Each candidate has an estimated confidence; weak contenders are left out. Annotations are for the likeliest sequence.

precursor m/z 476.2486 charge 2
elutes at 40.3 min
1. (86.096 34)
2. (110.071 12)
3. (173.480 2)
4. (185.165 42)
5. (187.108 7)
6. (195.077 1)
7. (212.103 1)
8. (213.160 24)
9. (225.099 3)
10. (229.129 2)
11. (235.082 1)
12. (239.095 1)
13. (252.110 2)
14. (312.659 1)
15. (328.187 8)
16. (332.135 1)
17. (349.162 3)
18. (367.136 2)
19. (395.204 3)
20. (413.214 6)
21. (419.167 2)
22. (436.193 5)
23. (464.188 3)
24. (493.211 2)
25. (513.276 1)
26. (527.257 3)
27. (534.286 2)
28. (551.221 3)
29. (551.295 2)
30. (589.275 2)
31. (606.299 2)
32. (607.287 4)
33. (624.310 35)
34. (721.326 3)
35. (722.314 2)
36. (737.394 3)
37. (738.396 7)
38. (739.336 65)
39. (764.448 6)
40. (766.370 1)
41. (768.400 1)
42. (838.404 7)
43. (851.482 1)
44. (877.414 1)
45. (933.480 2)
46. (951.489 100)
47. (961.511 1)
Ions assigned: 413.21 [y4], 527.26 [y5], 624.31 [y6], 312.66 [y6 2+], 739.34 [y7], 838.40 [y8], 213.16 [b2], 328.19 [b3], 395.20 [y4-H2O], 606.30 [y6-H2O], 607.29 [y6-NH3], 721.33 [y7-H2O], 722.31 [y7-NH3], 185.17 [a2], 951.49 [p], 212.10 [int(PN)], 225.10 [int(HS)], 252.11 [int(NH)], 349.16 [int(PNH)], 436.19 [int(PNHS)], 464.19 [int(DPNH)], 493.21 [int(PNHSG)], 86.10 [L/I immonium], 110.07 [H immonium]
Call: LVDPNHSGL (99%)
Mass error: +0.5 ppm
Bond coverage: 5 of 8
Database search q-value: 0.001

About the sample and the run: Organism: Homo sapiens. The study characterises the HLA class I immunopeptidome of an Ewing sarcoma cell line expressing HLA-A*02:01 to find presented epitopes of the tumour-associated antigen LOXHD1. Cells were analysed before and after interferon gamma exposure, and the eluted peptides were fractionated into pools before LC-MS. Conditions of this sample: run type: fraction series; strain: SK-N-MC expressing HLA-A*02:01; material: cells; health: Ewing sarcoma; treatment: untreated; extract: HLA class I peptides (bb7.2 immunoprecipitation); fraction: 4. Sample preparation did not include digestion with a protease. Which instrument? Orbitrap Fusion.